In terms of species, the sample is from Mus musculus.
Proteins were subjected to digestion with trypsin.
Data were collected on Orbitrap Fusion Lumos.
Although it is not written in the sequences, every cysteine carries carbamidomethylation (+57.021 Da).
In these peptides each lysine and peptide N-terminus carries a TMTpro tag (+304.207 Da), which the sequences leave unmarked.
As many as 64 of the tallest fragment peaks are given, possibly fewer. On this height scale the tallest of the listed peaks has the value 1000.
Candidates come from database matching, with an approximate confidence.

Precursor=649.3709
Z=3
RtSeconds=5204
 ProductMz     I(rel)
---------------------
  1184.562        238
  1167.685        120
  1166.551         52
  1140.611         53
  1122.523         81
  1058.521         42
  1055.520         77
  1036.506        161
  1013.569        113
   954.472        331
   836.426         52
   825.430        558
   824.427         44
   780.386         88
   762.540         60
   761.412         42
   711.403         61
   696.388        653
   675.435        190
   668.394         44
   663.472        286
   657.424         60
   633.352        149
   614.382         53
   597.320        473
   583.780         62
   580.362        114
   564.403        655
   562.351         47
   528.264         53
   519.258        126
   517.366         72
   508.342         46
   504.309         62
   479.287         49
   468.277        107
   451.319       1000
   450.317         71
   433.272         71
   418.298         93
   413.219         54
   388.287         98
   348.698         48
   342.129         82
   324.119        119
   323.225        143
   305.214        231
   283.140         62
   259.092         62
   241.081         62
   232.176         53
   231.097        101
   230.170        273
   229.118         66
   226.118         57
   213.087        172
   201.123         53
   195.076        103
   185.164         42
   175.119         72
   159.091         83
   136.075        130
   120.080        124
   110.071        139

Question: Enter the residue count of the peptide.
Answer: 11 residues long.

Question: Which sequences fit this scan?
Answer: {"YEVEETEVVIK": "99%"}

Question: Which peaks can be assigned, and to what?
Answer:
136.075  immonium Y
201.123  internal EV-CO
213.087  internal ET-H2O
229.118  internal EV
231.097  internal ET
241.081  internal EE-H2O
259.092  internal EE
305.214  whole tag
451.319  y1
468.277  b1
564.403  y2
597.320  b2
663.472  y3
668.394  a3
696.388  b3
762.540  y4
825.430  b4
954.472  b5
1055.520  b6
1166.551  b7-H2O
1184.562  b7

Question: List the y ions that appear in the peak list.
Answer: y1, y2, y3 and y4.

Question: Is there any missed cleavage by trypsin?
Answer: No site was missed.

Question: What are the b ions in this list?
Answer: b1, b2, b3, b4, b5, b6 and b7.